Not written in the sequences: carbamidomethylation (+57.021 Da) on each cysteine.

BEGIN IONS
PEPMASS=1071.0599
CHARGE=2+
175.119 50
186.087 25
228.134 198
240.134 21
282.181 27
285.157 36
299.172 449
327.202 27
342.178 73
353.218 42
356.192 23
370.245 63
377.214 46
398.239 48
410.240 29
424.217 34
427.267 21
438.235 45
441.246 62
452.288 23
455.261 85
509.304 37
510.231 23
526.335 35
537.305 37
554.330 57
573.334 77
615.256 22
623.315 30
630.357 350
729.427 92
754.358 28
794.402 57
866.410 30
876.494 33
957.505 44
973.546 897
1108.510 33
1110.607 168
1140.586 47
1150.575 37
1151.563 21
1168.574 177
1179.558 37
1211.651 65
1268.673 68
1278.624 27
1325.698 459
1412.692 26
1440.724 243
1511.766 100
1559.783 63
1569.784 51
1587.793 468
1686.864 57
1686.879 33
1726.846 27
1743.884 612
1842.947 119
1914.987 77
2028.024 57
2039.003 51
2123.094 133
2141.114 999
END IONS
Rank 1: INAVGVFDGGTHPFVGPVTTR
Probability: 0.99
Modifications: none | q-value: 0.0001 | Source protein: Translation initiation factor 5A (eIF-5A, A0A060HQQ8) | Species: Nitrososphaera viennensis | Residues whose order the peaks leave open: P17-V18
Annotation:
| m/z | ion |
|---|---|
| 175.119 | y1 |
| 377.214 | y3 |
| 573.334 | y5 |
| 630.357 | y6 |
| 729.427 | y7 |
| 876.494 | y8 |
| 973.546 | y9 |
| 1110.607 | y10 |
| 1211.651 | y11 |
| 1268.673 | y12 |
| 1325.698 | y13 |
| 1440.724 | y14 |
| 1587.793 | y15 |
| 794.402 | y15^2 |
| 1686.864 | y16 |
| 1743.884 | y17 |
| 1842.947 | y18 |
| 957.505 | y19^2 |
| 2028.024 | y20 |
| 228.134 | b2 |
| 299.172 | b3 |
| 398.239 | b4 |
| 455.261 | b5 |
| 554.330 | b6 |
| 1168.574 | b12 |
| 1412.692 | b14 |
| 1511.766 | b15 |
| 1569.784 | y15-18 |
| 1726.846 | y17-17 |
| 438.235 | b5-17 |
| 537.305 | b6-17 |
| 1150.575 | b12-18 |
| 370.245 | a4 |
| 427.267 | a5 |
| 526.335 | a6 |
| 1140.586 | a12 |
| 2141.114 | precursor |
| 186.087 | internal NA |
| 285.157 | internal NAV |
| 327.202 | internal AVGV |
| 342.178 | internal NAVG |
| 353.218 | internal VGPV |

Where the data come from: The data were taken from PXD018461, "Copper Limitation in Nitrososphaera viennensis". The sample comes from Nitrososphaera viennensis EN76. Sample conditions: strain: EN76; material: cells; treatment: copper limitation (TETA chelator); time: 13 days; extract: TRIzol protein extract. The sample was digested using trypsin. The mass spectrometer used for acquisition was Q Exactive Plus. Fragments with a clear isotope pattern were recalculated as singly charged ions.